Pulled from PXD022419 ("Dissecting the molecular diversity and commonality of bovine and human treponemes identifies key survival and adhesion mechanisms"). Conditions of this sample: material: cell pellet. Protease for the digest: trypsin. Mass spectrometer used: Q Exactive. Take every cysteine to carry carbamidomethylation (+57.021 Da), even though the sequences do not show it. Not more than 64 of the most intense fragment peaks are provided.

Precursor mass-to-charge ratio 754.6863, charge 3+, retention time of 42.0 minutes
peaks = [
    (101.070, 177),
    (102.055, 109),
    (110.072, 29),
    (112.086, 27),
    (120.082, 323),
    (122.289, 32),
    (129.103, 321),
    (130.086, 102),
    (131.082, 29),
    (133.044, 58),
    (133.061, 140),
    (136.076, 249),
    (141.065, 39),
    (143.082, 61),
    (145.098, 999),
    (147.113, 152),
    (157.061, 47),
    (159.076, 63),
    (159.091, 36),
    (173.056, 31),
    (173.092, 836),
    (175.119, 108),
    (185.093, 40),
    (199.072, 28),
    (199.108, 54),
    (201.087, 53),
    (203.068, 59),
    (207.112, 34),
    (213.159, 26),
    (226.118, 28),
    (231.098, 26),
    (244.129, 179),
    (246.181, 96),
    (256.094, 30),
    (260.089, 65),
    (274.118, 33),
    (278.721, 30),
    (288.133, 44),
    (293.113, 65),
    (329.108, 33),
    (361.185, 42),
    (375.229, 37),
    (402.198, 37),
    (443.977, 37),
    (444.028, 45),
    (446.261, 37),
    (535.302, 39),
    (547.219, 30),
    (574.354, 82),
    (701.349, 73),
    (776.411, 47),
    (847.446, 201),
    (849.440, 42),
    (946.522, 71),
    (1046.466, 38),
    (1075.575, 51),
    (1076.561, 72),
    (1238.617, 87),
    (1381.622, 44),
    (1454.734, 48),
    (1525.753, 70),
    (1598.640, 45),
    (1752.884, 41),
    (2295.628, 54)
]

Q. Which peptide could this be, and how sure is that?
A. TAASDGSFASEYEVASDKAEVK
Estimated confidence: firm, 99%

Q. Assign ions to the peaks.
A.
  147.113 y1
  246.181 y2
  375.229 y3
  446.261 y4
  574.354 y5
  776.411 y7
  847.446 y8
  946.522 y9
  1075.575 y10
  1238.617 y11
  1525.753 y14
  173.092 b2
  244.129 b3
  129.103 y1-H2O
  130.086 y1-NH3
  226.118 b3-H2O
  145.098 a2
  131.082 int(AS-CO)
  141.065 int(AS-H2O)
  143.082 int(AA)
  159.076 int(AS)
  173.056 int(DG)
  201.087 int(AE)
  203.068 int(SD)
  260.089 int(SDG)
  293.113 int(EY)
  402.198 int(ASDK)
  102.055 immonium E
  120.082 immonium F
  136.076 immonium Y

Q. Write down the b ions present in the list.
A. b2 and b3.

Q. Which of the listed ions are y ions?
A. y1, y2, y3, y4, y5, y7, y8, y9, y10, y11 and y14.

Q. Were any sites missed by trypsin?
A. Yes; the enzyme missed 1, after K18.